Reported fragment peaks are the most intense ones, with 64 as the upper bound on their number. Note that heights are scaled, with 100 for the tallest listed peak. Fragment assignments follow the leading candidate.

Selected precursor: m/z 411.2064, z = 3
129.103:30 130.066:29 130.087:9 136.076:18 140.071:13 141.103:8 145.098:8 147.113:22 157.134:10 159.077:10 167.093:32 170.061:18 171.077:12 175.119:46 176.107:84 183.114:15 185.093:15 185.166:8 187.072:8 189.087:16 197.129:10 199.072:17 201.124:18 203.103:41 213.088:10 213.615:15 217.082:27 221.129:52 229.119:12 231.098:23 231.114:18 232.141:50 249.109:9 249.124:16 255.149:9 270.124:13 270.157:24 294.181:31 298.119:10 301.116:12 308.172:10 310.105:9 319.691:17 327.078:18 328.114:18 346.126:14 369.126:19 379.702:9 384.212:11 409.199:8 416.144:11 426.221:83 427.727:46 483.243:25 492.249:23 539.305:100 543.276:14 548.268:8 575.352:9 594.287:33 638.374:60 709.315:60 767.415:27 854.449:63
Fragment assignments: {"175.119": "y(1)", "232.141": "y(2)", "426.221": "y(3)", "213.615": "y(3)^2", "539.305": "y(4)", "270.157": "y(4)^2", "638.374": "y(5)", "319.691": "y(5)^2", "767.415": "y(6)", "384.212": "y(6)^2", "854.449": "y(7)", "427.727": "y(7)^2", "492.249": "y(8)^2", "249.124": "b(2)", "409.199": "y(3)-17", "483.243": "y(8)-18^2", "231.114": "b(2)-18", "221.129": "a(2)", "189.087": "int(ES-28)", "199.072": "int(ES-18)", "201.124": "int(EV-28)", "203.103": "int(TE-28)", "213.088": "int(TE-18)", "217.082": "int(ES)", "229.119": "int(EV)", "231.098": "int(TE)", "308.172": "int(IH[Carbamidomethyl])", "328.114": "int(ESE-18)", "346.126": "int(ESE)"}
Assignment: FTESEVIH[Carbamidomethyl]GR
P(correct): 90%
Lower-ranked matches: nothing close
Calculated mass: 1230.5993 Da | Mass error: -1.6 ppm | Cleavages seen: 8 of 9 | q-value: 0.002 | Measured neutral mass: 1230.597 Da

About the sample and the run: Organism of origin: Chlamydomonas reinhardtii. The protease used was trypsin. Instrument used: Orbitrap Exploris 480.